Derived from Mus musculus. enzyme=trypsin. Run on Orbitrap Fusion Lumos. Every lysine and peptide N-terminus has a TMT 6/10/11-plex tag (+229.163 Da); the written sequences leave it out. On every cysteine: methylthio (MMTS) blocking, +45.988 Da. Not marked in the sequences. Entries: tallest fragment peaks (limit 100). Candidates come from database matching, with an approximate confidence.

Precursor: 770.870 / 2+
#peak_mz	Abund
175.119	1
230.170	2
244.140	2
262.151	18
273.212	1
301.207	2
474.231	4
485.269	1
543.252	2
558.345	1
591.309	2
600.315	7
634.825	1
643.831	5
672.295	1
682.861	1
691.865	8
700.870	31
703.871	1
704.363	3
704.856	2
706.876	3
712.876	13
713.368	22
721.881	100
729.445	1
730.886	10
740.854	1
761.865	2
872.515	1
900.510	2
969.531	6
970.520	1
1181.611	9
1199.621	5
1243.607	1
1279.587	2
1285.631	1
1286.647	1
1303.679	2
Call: ASGLGRES(ph)PDSR
Match confidence: confident
PTMs: phosphorylation on S8
Chemical formula: C56[13C]4H103N19[15N]O25P
Calculated mass: 1539.7245 Da
Share of listed intensity explained: 57%
Backbone bonds with an ion: 6 of 11
Order not shown by the fragments: S2-L4, G5-E7, P9-D10
Assigned peaks: 721.881 -> precursor-H3PO4++, 262.151 -> y2, 1181.611 -> b10-H3PO4, 969.531 -> b8-H3PO4, 474.231 -> y4, 230.170 -> intact tag, 591.309 -> b10-H3PO4++, 900.510 -> b7, 301.207 -> b1, 1279.587 -> b10, 543.252 -> y5-H3PO4, 761.865 -> precursor-H2O++, 244.140 -> y2-H2O, 175.119 -> y1, 872.515 -> a7, 485.269 -> b8-H3PO4++, 634.825 -> b11-H3PO4++, 558.345 -> b4, 273.212 -> a1, 672.295 -> y6-H3PO4